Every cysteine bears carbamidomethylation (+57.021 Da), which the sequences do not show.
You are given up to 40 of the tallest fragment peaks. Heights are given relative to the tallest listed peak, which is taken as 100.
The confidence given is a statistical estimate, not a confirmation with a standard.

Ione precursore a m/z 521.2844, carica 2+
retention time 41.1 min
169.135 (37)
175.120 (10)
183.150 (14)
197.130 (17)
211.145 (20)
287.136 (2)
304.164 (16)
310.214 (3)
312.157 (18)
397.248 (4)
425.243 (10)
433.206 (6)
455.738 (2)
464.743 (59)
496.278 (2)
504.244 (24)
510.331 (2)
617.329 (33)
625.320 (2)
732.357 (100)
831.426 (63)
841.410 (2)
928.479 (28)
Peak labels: 175.120 -> y1 | 304.164 -> y2 | 433.206 -> y3 | 504.244 -> y4 | 617.329 -> y5 | 732.357 -> y6 | 831.426 -> y7 | 928.479 -> y8 | 464.743 -> y8(2+) | 211.145 -> b2 | 310.214 -> b3 | 425.243 -> b4 | 287.136 -> y2-NH3 | 455.738 -> y8-H2O(2+) | 183.150 -> a2 | 397.248 -> a4 | 169.135 -> PV-CO internal | 197.130 -> PV internal | 312.157 -> PVD internal | 496.278 -> PVDLA internal | 625.320 -> PVDLAE internal
ID: LPVDLAEER
Confidence: near certain, 99%
Molecular formula: C45H76N12O16; Monoisotopic mass: 1040.5502 Da; Precursor error: +3.9 ppm; Share of listed intensity explained: 99%; Bonds covered: 8 of 8; Protein's organism: Homo sapiens; Precursor neutral mass: 1040.554 Da; Residues whose order the peaks leave open: none

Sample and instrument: The biological source of the sample is Homo sapiens. The sample was digested using trypsin. Tandem mass spectra were obtained by HCD.